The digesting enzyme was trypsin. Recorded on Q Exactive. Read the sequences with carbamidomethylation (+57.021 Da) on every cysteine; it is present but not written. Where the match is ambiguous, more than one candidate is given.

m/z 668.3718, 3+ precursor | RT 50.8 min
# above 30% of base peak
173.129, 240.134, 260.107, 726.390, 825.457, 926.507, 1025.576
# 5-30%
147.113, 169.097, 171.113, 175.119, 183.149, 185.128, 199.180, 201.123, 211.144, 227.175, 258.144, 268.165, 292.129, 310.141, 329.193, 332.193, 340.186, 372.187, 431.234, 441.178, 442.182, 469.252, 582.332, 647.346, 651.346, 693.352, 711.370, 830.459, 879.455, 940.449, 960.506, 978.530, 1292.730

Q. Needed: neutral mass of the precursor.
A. Subtract 1.00728 from the m/z and multiply the result by 3: 2002.094 Da.

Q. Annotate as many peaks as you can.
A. 726.390 [y8+]; 926.507 [y10+]; 240.134 [b2-H2O+]; 825.457 [y9+]; 1025.576 [y11+]; 978.530 [b9+]; 372.187 [b3+]; 469.252 [y5+]; 879.455 [b8+]; 1292.730 [y14+]; 169.097 [int PA]; 201.123 [y2-NH3+]; 211.144 [int PL]; 340.186 [int PLE]; 960.506 [b9-H2O+]; 332.193 [y4+]; 258.144 [b2+]; 711.370 [b6+]; 268.165 [int PAV]; 693.352 [b6-H2O+]; 431.234 [b8-H2O++]; 147.113 [y1+]; 183.149 [int PL-CO]; 582.332 [b5+]; 171.113 [int AV]

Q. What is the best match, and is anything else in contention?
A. EKNPLEPAVVTVGSIHGGAK
Certainty: 99%

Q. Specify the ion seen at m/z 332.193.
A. Peak m/z 332.193 -> y4+: the last 4 residues (GGAK), charge 1+.

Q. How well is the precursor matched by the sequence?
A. With a calculated m/z of 668.3689, the error comes to +4.4 ppm.

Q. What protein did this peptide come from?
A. M20 (Carboxypeptidase Ss1) subfamily protein (MXAN_5097, Q1D272), residues 259 to 278.

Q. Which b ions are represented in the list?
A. b2, b3, b5, b6, b8 and b9.